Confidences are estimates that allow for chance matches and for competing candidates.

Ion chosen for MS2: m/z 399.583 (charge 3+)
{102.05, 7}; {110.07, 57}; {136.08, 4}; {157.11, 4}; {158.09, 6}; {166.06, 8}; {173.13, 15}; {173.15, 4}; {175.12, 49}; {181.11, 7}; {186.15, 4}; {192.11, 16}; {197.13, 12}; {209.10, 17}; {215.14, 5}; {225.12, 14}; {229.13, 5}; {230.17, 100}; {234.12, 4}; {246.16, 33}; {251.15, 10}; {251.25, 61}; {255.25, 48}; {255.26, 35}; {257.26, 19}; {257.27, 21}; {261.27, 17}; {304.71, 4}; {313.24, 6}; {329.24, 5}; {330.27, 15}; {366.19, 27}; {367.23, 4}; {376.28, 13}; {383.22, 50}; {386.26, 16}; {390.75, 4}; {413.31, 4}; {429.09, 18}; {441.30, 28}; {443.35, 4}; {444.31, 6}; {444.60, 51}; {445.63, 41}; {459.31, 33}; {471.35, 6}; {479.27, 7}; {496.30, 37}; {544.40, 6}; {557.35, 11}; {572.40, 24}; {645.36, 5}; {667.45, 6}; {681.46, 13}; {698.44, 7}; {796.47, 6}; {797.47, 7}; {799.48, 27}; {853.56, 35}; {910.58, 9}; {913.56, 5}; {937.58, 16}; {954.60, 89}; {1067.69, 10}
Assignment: (+42.01)-SITK(+229.16)IHAR [high]
PTMs: acetylation on the N-terminus and a TMT 6/10/11-plex tag on K4
Matched intensity: 48%
Bond coverage: 7 of 7
Precursor neutral mass: 1195.727 Da
Residues whose order the peaks leave open: none
Fragment ions:
102.05,a1
110.07,H immonium
157.11,y1-H2O
158.09,y1-NH3
175.12,y1
192.11,y3²⁺
215.14,a2
225.12,b2-H2O
229.13,y2-NH3
230.17,intact tag
246.16,y2
366.19,y3-NH3
383.22,y3
479.27,y4-NH3
496.30,y4
572.40,int(ITK(+229.16))
853.56,y5
937.58,y6-NH3
954.60,y6
1067.69,y7

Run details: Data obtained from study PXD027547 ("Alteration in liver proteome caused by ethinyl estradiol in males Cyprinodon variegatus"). Sampled organism(s): Cyprinodon variegatus. The study asks how the synthetic estrogen ethinyl estradiol changes the liver proteome of adult male sheepshead minnow. Fish were exposed to 100 ng/L ethinyl estradiol or a DMSO solvent control for 7 days. Five pools per treatment, each of three fish, were labelled in one TMT10-plex set and split into 8 fractions. Sample details: run type: fraction series; material: liver; sex: male; TMT mix: 5 ethinyl estradiol 100 ng/L pools and 5 solvent control (DMSO) pools; time: 7 days exposure. For digestion, trypsin was used. The peptides were measured on LTQ Orbitrap Elite.